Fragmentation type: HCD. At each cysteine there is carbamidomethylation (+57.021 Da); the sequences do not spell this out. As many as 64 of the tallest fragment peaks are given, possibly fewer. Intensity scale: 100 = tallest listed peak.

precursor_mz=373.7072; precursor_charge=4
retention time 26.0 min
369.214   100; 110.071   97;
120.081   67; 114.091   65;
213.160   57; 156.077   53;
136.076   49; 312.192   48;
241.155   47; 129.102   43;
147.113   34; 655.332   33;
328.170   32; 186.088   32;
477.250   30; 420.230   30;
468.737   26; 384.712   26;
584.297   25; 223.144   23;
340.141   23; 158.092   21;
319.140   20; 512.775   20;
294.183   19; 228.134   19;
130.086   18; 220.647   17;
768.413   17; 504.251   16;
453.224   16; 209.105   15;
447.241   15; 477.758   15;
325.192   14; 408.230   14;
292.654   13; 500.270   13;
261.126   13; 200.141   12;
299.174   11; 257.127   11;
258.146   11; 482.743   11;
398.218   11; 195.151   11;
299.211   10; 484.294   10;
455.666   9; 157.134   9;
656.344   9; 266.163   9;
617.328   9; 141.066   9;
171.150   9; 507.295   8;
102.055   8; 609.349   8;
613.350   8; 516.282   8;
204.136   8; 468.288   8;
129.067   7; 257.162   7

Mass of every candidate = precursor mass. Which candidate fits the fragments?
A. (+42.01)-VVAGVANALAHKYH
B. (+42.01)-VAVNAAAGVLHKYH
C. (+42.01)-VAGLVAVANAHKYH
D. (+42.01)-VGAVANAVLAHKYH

Which one? A, (+42.01)-VVAGVANALAHKYH. Matching the b and y ions to the spectrum gives 15 for A, 6 for B, 9 for C and 11 for D.

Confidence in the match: confident, 99%
Annotation:
- 110.07: imm(H)
- 114.09: a1+
- 129.07: AG internal
- 136.08: imm(Y)
- 156.08: y1+
- 158.09: AN-CO internal
- 186.09: AN internal
- 209.11: AH internal
- 213.16: a2+
- 223.14: b2-H2O+
- 228.13: VAG internal
- 241.16: b2+
- 257.13: ANA internal
- 266.16: HK internal
- 292.65: y4++
- 294.18: b3-H2O+
- 299.17: NAL internal
- 312.19: b3+
- 319.14: y2+
- 328.17: y5++
- 369.21: b4+
- 384.71: y6++
- 420.23: y7++
- 447.24: y3+
- 468.74: y8-NH3++
- 477.25: y8++
- 512.78: y9++
- 584.30: y4+
- 655.33: y5+
- 768.41: y6+